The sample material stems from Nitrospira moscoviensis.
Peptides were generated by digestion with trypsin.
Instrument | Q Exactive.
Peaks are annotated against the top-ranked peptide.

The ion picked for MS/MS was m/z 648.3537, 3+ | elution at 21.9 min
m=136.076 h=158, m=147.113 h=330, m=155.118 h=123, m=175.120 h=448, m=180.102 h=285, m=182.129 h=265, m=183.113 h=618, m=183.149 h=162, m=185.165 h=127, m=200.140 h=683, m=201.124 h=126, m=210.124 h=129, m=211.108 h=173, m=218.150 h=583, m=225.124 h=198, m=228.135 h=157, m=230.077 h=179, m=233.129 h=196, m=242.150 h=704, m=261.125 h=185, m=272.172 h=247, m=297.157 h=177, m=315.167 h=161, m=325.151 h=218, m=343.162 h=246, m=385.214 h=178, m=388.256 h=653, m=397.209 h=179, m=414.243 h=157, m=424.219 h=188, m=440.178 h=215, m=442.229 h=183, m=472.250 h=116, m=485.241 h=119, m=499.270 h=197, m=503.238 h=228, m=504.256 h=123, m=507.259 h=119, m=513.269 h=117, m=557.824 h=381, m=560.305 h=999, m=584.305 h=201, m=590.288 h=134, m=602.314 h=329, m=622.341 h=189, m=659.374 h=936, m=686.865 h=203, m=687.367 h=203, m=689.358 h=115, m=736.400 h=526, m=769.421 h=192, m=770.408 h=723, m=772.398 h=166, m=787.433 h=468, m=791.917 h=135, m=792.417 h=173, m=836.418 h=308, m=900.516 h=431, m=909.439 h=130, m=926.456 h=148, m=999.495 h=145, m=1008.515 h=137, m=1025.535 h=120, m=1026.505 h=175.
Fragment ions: 147.113 is y1; 218.150 is y2; 388.256 is y4; 560.305 is y6; 659.374 is y7; 787.433 is y8; 900.516 is y9; 687.367 is y14++; 228.135 is b2; 343.162 is b3; 442.229 is b4; 201.124 is y2-NH3; 769.421 is y8-H2O; 770.408 is y8-NH3; 385.214 is y8-H2O++; 210.124 is b2-H2O; 211.108 is b2-NH3; 325.151 is b3-H2O; 424.219 is b4-H2O; 926.456 is b9-H2O; 1025.535 is b10-H2O; 1026.505 is b10-NH3; 513.269 is b10-H2O++; 200.140 is a2; 315.167 is a3; 230.077 is internal-GDG; 242.150 is internal-IQ
Rank 1: QVDVKETGSVIQVGDGIAK
ID confidence: 0.99
Alternatives: nothing close
Modifications: none
Chemical formula: C83H143N23O30
Calculated mass: 1942.0371 Da
Precursor mass error: +1.1 ppm
Intensity explained: 54%
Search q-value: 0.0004
Source protein: ATP synthase subunit alpha (atpA, A0A0K2G725)
Position in protein: 22-40
Taxon: Nitrospira moscoviensis
Order not fixed by the main ion series: Q1-V2, E6-V10, G14-D15, G16-I17